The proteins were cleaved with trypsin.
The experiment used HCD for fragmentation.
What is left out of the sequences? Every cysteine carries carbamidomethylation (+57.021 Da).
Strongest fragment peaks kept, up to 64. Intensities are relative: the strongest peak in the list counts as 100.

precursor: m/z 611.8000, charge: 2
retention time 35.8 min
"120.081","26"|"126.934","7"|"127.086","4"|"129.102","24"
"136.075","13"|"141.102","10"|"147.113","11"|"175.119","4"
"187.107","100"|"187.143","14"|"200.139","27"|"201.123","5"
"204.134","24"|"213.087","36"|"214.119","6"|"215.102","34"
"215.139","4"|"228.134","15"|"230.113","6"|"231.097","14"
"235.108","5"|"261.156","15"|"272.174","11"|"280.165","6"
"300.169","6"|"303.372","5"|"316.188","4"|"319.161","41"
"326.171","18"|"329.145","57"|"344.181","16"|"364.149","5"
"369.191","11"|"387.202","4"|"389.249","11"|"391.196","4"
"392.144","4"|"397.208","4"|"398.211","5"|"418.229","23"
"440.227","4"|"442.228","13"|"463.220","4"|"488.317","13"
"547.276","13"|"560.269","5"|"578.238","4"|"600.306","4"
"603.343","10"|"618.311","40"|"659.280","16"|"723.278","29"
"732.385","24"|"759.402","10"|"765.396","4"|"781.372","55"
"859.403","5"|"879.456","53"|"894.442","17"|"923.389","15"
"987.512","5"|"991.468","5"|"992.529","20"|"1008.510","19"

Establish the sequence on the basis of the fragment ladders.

The precursor at m/z 611.8000 with charge 2+ has a neutral mass of 1221.585 Da.

y series read C-terminus first; origin at water plus a proton (19.018):
y1 147.113: +128.095 = K
y2 204.134: +57.021 = G
y3 319.161: +115.027 = perhaps D
y4 418.229: +99.068 = V
y5 547.276: +129.047 = E
y6 618.311: +71.035 = A
y7 781.372: +163.061 = Y
y8 894.442: +113.070 = L/I
From the last y ion up to MH+: 328.15 = a gap that this step does not resolve

b-ion ladder, read starting at the N-terminus, from a single proton (1.007):
b2 215.102: +214.095 = a gap (could be D + V, in either order)
b3 329.145: +114.043 = N
b4 442.228: +113.083 = L/I

Putting the steps together: {214.095}NLYAEV{115.027}GK. This is not a full sequence. Read L as L or I.

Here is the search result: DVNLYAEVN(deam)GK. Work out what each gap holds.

- DV: calculated 214.095, observed 214.095
- N(deam): calculated 115.027, observed 115.027
The peptide's calculated mass is 1221.588 Da.

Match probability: 0.99
Peak annotations: 147.113: y1 | 204.134: y2 | 319.161: y3 | 418.229: y4 | 547.276: y5 | 618.311: y6 | 781.372: y7 | 391.196: y7(2+) | 894.442: y8 | 1008.510: y9 | 215.102: b2 | 329.145: b3 | 442.228: b4 | 129.102: y1-H2O | 600.306: y6-H2O | 991.468: y9-NH3 | 187.107: a2 | 200.139: int. NL-CO | 214.119: int. VN | 228.134: int. NL | 235.108: int. YA | 364.149: int. YAE | 463.220: int. YAEV | 136.075: imm Y